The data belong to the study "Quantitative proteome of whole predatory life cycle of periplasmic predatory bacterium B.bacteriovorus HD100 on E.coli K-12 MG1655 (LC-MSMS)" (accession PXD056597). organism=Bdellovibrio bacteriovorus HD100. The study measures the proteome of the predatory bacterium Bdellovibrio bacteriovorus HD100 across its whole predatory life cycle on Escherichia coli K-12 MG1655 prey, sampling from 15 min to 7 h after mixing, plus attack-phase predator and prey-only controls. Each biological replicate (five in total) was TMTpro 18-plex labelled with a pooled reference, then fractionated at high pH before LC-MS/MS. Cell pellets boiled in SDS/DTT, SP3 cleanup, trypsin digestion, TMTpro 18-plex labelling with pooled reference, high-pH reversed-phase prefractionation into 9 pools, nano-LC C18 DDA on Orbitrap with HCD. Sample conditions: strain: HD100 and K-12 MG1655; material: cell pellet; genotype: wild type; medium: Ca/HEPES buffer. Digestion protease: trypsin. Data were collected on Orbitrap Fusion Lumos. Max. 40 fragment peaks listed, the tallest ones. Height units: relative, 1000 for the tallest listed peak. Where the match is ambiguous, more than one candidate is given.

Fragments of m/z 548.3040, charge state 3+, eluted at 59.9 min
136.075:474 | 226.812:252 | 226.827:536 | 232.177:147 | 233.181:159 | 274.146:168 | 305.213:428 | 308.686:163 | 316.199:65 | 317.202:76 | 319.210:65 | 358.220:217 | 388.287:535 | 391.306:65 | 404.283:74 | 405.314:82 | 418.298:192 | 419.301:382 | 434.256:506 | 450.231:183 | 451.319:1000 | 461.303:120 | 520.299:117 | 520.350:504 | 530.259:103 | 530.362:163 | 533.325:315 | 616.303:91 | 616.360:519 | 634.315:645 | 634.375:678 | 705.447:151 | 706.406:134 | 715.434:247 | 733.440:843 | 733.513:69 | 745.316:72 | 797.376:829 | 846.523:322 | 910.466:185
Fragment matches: 450.231 = y4, 274.146 = y5++, 634.315 = y6, 797.376 = y7, 910.466 = y8, 434.256 = b1, 533.325 = b2, 634.375 = b3, 733.440 = b4, 846.523 = b5, 530.259 = y5-NH3, 616.303 = y6-H2O, 616.360 = b3-H2O, 715.434 = b4-H2O, 705.447 = a4, 136.075 = imm(Y), 305.213 = whole tag
Proposed peptide: [TMTpro]-EVTVLYSPSSTR
ID confidence: near certain, 99%
Modifications: a TMTpro tag on the N-terminus | Calculated mass: 1641.8898 Da | Precursor mass error: +0.2 ppm | Order taken from the database: S9-R12